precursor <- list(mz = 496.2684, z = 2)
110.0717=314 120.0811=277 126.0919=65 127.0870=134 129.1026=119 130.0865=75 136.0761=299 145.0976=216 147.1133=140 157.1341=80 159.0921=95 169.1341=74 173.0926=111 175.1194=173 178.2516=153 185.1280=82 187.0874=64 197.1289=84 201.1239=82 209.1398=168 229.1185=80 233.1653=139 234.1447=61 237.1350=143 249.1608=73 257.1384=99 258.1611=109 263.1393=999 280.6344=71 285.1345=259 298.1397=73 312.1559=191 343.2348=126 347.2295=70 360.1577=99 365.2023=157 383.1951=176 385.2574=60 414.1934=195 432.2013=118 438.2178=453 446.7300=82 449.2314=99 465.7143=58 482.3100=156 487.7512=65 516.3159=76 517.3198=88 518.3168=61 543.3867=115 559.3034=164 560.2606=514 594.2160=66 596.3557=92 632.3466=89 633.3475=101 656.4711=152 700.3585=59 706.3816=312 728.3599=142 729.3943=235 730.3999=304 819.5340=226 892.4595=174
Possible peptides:
1. VWDIMISK (very high)
Modified residues: none; Monoisotopic mass: 990.5208 Da; Backbone bonds with an ion: 5 of 7; Residues the ladder does not order: D3-M5
Identified fragments: 147.11 = y1 | 234.14 = y2 | 347.23 = y3 | 706.38 = y6 | 892.46 = y7 | 446.73 = y7++ | 129.10 = y1-H2O | 130.09 = y1-NH3 | 438.22 = y7-NH3++ | 258.16 = a2 | 487.75 = prec-NH3++ | 159.09 = W immonium

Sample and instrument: The biological source of the sample is Moorella thermoacetica ATCC 39073. Recorded for this sample: strain: ATCC 39073. Digestion protease: trypsin. These are HCD spectra acquired on Orbitrap Fusion Lumos.